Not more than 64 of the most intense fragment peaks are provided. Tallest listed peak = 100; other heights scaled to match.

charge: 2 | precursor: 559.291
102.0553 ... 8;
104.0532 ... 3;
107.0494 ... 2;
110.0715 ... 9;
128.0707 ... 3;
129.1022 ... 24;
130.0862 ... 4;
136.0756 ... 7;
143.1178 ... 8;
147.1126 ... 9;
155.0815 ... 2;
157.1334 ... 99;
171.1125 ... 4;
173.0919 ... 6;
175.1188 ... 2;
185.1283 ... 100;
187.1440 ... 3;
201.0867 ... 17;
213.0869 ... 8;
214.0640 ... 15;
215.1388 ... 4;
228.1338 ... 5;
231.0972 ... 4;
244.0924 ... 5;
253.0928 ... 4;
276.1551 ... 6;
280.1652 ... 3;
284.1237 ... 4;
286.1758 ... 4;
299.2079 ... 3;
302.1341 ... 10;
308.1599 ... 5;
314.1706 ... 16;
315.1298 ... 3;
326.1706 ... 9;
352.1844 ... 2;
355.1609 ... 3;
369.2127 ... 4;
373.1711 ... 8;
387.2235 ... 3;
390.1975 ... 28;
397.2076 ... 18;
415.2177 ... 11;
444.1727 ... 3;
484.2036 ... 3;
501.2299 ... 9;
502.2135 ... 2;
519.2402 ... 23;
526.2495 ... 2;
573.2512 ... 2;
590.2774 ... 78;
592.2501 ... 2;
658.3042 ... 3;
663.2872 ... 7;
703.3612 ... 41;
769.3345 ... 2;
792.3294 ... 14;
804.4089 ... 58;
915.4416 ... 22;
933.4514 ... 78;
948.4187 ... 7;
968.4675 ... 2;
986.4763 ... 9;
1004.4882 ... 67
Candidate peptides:
  IAETLAENEK (prob. 0.99)
Molecular formula: C47H80N12O19 | Calculated monoisotopic mass: 1116.5663 Da | Intensity explained: 86% | Taxon: Synechocystis sp. | Neutral mass: 1116.567 Da
Annotated peaks: b2 (185.1283) | a2 (157.1334) | y5 (590.2774) | y8 (933.4514) | y9 (1004.4882) | y7 (804.4089) | y6 (703.3612) | y3 (390.1975) | y1-H2O (129.1022) | y4 (519.2402) | y8-H2O (915.4416) | b4-H2O (397.2076) | internal AE (201.0867) | b3 (314.1706) | b4 (415.2177) | internal AET (302.1341) | y4-H2O (501.2299) | y9-H2O (986.4763) | y1 (147.1126) | y3-NH3 (373.1711) | Imm-E (102.0553) | internal ET-H2O (213.0869) | y2 (276.1551) | internal AE-CO (173.0919) | internal EN (244.0924) | internal TL (215.1388) | internal AET-H2O (284.1237) | a3 (286.1758) | internal ET (231.0972) | y1-NH3 (130.0862) | internal TL-CO (187.1440) | internal AEN (315.1298) | a4 (387.2235) | internal AENE (444.1727) | y4-NH3 (502.2135) | y5-NH3 (573.2512) | y6^2 (352.1844)

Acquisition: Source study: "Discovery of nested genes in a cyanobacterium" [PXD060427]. The sample analysed here came from Synechocystis sp. PCC 6803. Sample conditions: strain: PCC 6803 wild type; material: cells; genotype: wild type carrying rhamnose-inducible FLAG-tagged protein plasmid; medium: CD medium, high-density cultivation; time: 24 h after rhamnose induction; extract: anti-FLAG co-immunoprecipitation eluate. Proteins were proteolysed with trypsin. The instrument in this experiment was Q Exactive HF. Fragment peaks have been charge-reduced to 1+ wherever their charge could be determined.